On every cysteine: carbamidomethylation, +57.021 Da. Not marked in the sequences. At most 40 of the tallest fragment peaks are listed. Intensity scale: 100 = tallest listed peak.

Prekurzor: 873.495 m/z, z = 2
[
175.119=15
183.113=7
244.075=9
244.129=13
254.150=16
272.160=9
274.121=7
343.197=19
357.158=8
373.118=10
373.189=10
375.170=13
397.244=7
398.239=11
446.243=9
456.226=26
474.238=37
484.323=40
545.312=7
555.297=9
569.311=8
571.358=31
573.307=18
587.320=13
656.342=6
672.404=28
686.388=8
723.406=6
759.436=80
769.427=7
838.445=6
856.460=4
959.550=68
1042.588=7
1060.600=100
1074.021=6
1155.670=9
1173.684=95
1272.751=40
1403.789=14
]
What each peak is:
- y1 +R, 175.12
- y4 +PLV, 484.32
- y5 +S, 571.36
- y6 +T, 672.40
- y7 +S, 759.44
- y9 +SL, 959.55
- y10 +T, 1060.60
- y11 +L, 1173.68
- y12 +V, 1272.75
- y13 +M, 1403.79
- b3 +VTA, 272.16
- b4 +A, 343.20
- b5 +M, 474.24
- b6 +V, 573.31
- b7 +L, 686.39
- y10-H2O, 1042.59
- y11-H2O, 1155.67
- b2-H2O, 183.11
- b3-H2O, 254.15
- b5-H2O, 456.23
- b6-H2O, 555.30
- b8-H2O, 769.43
- b9-H2O, 856.46
- a5, 446.24
- a6, 545.31
- internal-TAA, 244.13
- internal-AAM, 274.12
- internal-AAMV, 373.19
- internal-TAAM, 375.17
- internal-SPLV, 397.24
Best hit: VTAAMVLTSLSTSPLVR
Confidence: confident
Modifications: none
Share of listed intensity explained: 90%
Bond coverage: 11 of 16
Observed mass: 1744.975 Da

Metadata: Source organism: Homo sapiens. Proteins were subjected to digestion with trypsin. Precursor fragmentation: HCD.